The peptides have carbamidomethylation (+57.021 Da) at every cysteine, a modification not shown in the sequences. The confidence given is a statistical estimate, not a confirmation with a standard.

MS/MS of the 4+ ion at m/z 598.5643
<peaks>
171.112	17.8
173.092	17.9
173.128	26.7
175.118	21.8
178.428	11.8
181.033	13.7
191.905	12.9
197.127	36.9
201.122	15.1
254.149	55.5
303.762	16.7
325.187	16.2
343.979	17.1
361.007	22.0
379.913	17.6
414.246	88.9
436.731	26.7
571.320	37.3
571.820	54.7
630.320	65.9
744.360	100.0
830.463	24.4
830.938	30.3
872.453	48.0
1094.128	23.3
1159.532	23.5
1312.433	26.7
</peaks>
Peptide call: ATVASSSQKFQDLGVKNSEPAAR
Match confidence: fairly high
Not ruled out: none
PTMs: none
Molecular formula: C101H167N31O36
Calculated monoisotopic mass: 2390.2190 Da
Error: +3.8 ppm
Matched intensity: 62%
Cleavages seen: 7 of 22
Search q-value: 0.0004
Protein match: Septin-9 (Septin9, Q80UG5)
Protein positions: 54-76
Explained peaks:
171.112	int(VA)
173.092	b2
173.128	int(TV-CO)
175.118	y1
201.122	int(TV)
254.149	b3-H2O
325.187	b4-H2O
414.246	y4
436.731	y8^2+
571.320	y11^2+
630.320	y6
744.360	y7
872.453	y8

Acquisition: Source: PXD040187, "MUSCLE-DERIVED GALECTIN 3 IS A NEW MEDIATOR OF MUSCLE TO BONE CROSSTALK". Biological source: Mus musculus. Peptides were generated by digestion with trypsin. MS used: Q Exactive.